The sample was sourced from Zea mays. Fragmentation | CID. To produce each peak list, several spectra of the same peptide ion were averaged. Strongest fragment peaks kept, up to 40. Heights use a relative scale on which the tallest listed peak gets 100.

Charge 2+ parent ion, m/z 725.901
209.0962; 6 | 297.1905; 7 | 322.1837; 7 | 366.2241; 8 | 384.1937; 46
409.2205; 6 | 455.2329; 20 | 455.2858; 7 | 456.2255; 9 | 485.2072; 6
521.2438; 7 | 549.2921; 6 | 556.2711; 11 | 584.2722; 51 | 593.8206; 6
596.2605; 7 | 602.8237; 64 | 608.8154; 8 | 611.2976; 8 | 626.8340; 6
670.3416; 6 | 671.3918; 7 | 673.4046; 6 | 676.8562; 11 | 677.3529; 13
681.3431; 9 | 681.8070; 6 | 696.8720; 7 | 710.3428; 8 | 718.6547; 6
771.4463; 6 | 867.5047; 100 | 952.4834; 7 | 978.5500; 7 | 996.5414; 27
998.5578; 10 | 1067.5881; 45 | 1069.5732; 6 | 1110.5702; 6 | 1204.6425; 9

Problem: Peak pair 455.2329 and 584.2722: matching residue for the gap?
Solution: Taking the difference yields 129.0393, in agreement with glutamate (E), residue mass 129.0426.

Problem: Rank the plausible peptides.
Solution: VFHAEPVVLHFR, probability 99%

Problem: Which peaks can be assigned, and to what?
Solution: 322.18 -> y2; 671.39 -> y5; 867.50 -> y7; 996.54 -> y8; 1067.59 -> y9; 1204.64 -> y10; 602.82 -> y10++; 384.19 -> b3; 455.23 -> b4; 584.27 -> b5; 978.55 -> y8-H2O; 593.82 -> y10-H2O++; 556.27 -> a5; 209.10 -> internal HA; 485.21 -> internal FHAE

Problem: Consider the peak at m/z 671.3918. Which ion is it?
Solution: Assignment for m/z 671.3918: y5, i.e. the last 5 residues (VLHFR), charge 1+.